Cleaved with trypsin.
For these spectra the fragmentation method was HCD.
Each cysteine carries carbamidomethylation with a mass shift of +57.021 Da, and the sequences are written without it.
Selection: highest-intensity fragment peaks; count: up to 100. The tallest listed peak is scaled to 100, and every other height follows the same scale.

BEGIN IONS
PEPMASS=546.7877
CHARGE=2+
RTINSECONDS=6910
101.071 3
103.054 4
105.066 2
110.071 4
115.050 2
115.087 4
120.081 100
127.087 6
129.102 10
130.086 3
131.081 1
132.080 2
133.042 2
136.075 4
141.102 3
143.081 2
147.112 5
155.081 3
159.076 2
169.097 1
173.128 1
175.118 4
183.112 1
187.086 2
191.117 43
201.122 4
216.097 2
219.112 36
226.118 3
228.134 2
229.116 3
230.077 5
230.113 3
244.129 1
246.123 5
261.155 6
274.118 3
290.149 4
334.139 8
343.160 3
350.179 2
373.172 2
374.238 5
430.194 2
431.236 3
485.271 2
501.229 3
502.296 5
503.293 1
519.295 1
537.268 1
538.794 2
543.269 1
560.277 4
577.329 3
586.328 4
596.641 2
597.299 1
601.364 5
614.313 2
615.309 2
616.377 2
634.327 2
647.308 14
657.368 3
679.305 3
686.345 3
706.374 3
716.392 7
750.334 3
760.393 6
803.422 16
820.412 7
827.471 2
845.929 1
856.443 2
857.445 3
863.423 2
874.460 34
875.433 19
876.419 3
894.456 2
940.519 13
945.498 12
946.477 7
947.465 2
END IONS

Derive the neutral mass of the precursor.
1091.561 Da, obtained as 2 × (m/z − 1.00728).

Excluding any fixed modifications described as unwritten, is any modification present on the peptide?
No, there is none to report.

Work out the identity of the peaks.
- 101.071: imm. Q
- 115.087: AA-CO internal
- 120.081: imm. F
- 129.102: y1-H2O
- 130.086: y1-NH3
- 131.081: AS-CO internal
- 143.081: AA internal
- 147.112: y1
- 159.076: AS internal
- 191.117: a2
- 219.112: b2
- 228.134: VQ internal
- 230.113: AAS internal
- 244.129: y2-NH3
- 261.155: y2
- 290.149: b3
- 343.160: DVQ internal
- 373.172: ASDV internal
- 374.238: y3
- 430.194: SDVQ internal
- 485.271: y4-NH3
- 502.296: y4
- 601.364: y5
- 716.392: y6
- 803.422: y7
- 856.443: y8-H2O
- 874.460: y8
- 945.498: y9

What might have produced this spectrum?
FAASDVQLNK [secure, 99%]